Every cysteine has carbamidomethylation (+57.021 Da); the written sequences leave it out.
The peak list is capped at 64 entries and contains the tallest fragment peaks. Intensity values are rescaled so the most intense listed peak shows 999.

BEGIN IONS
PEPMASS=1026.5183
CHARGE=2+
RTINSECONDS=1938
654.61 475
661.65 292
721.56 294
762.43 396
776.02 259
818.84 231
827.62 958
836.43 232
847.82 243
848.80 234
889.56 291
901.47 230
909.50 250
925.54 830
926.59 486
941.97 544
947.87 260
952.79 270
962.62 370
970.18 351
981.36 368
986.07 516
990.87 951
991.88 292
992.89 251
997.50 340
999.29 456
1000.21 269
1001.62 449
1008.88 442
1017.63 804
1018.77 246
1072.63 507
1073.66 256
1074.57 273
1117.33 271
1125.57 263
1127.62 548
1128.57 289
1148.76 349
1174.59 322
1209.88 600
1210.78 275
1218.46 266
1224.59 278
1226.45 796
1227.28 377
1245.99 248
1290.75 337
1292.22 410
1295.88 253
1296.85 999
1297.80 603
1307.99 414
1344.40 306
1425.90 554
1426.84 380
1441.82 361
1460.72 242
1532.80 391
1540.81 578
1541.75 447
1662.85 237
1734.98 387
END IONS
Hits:
1. LGLDIDESHFYTSALATAK - secure
Modifications: none; Molecular formula: C92H142N22O31; Calculated monoisotopic mass: 2051.0211 Da; Explained intensity: 43%; Bonds covered: 11 of 18; Measured neutral mass: 2051.022 Da; Stretches of unproven order: G2-D4, S13-L15, A16-K19
Ion assignments: 661.65 [y7], 762.43 [y8], 925.54 [y9], 1072.63 [y10], 1209.88 [y11], 1296.85 [y12], 1425.90 [y13], 1540.81 [y14], 827.62 [y15^2], 970.18 [y18^2], 1127.62 [b10], 1290.75 [b11], 1662.85 [b15], 1460.72 [b13-H2O], 1017.63 [precursor-H2O^2], 926.59 [y9 iso1], 1073.66 [y10 iso1], 1128.57 [b10 iso1], 1210.78 [y11 iso1], 1297.80 [y12 iso1], 1426.84 [y13 iso1], 1541.75 [y14 iso1]

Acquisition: The sample comes from Eubacterium limosum. Recorded for this sample: strain: ATCC 8486; material: cells; medium: defined medium with 50 mM proline betaine; treatment: growth substrate proline betaine. The enzyme used for digestion was trypsin. The measurements were made on Orbitrap Fusion. The fragment scans are low resolution (about ±0.5 m/z).